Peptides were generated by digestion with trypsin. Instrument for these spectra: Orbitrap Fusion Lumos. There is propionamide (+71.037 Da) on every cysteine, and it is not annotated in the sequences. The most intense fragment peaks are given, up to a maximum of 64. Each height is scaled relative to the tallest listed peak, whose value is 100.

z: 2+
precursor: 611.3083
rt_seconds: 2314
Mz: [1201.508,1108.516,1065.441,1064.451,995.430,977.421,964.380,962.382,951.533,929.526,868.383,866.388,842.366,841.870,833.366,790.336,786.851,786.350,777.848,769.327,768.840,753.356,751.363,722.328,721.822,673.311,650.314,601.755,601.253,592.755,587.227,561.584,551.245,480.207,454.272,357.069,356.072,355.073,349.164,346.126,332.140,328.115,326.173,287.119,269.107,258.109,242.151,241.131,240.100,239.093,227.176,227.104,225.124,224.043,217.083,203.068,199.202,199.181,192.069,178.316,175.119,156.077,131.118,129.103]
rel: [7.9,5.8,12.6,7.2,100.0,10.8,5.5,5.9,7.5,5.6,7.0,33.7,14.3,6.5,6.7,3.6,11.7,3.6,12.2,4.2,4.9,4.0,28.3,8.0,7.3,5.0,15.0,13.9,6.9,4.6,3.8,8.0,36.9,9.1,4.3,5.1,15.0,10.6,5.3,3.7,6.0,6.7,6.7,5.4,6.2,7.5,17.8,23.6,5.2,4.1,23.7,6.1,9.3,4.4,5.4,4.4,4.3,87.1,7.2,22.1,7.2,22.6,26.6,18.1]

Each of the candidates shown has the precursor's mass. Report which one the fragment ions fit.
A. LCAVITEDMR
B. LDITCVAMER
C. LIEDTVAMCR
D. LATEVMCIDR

C (LIEDTVAMCR).

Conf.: highly likely, 90%
Peak assignments: y1 175.119 | a2 199.181 | int. DT 217.083 | b2 227.176 | int. EDT-H2O 328.115 | y2-NH3 332.140 | int. EDT 346.126 | y2 349.164 | y3 480.207 | y4 551.245 | y5 650.314 | y6 751.363 | y7 866.388 | y8-H2O 977.421 | y8 995.430 | y9 1108.516